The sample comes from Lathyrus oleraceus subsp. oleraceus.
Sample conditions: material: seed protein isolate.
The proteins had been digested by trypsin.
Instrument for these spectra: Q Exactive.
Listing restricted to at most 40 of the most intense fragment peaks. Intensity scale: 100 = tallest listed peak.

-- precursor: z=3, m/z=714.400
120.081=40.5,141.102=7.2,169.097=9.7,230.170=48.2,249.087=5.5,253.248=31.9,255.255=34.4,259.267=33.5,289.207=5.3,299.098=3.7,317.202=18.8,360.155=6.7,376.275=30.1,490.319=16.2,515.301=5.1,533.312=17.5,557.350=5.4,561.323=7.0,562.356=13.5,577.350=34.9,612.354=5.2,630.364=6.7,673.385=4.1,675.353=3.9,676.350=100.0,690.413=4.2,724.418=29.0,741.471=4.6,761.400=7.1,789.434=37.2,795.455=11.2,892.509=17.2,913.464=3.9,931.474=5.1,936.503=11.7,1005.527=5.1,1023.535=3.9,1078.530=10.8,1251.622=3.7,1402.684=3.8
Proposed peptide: [TMT6plex]-TTTPMSTELFLQWK[TMT6plex]
P(correct): 0.99
Modifications: a TMT 6/10/11-plex tag on the N-terminus and a TMT 6/10/11-plex tag on K14
Molecular formula: C93[13C]8H159N19[15N]2O27S
Explained intensity: 30%
Precursor neutral mass: 2140.178 Da
Order not fixed by the main ion series: T1-T3, S6-E8, L9-L11
Peak annotations: immonium F 120.08, whole tag 230.17, y1 376.28, b3-H2O 515.30, b3 533.31, y2 562.36, b4-H2O 612.35, b4 630.36, y3-NH3 673.39, y3 690.41, b5 761.40, b7-H2O 931.47, b8 1078.53